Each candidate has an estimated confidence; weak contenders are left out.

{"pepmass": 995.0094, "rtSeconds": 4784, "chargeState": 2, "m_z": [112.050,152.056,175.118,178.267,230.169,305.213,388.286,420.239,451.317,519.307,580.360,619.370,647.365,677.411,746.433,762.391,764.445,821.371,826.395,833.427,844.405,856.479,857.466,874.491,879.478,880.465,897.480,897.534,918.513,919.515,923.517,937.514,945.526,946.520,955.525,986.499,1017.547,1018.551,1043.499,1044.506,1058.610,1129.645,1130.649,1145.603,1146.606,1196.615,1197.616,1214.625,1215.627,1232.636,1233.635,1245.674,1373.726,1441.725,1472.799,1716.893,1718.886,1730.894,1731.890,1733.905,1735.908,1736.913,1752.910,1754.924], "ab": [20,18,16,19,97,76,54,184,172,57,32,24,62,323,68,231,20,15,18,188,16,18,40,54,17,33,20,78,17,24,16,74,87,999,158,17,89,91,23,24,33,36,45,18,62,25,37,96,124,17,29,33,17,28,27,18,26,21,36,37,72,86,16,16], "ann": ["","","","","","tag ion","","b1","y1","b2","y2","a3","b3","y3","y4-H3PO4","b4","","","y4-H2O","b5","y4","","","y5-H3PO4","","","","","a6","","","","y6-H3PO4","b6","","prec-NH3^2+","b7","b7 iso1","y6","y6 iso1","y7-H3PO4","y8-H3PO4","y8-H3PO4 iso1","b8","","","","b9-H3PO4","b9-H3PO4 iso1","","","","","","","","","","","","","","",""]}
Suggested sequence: [TMTpro]-DVQDAIAQS[Phospho]PEK[TMTpro] (99%)
Elemental formula: C70[13C]14H140N17[15N]4O31P
Precursor error: -3.5 ppm
Share of listed intensity explained: 70%
Cleavages seen: 11 of 11
Measured neutral mass: 1988.004 Da

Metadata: The sample: fraction: 1. Protein cleavage by trypsin. Fragmentation was done with HCD.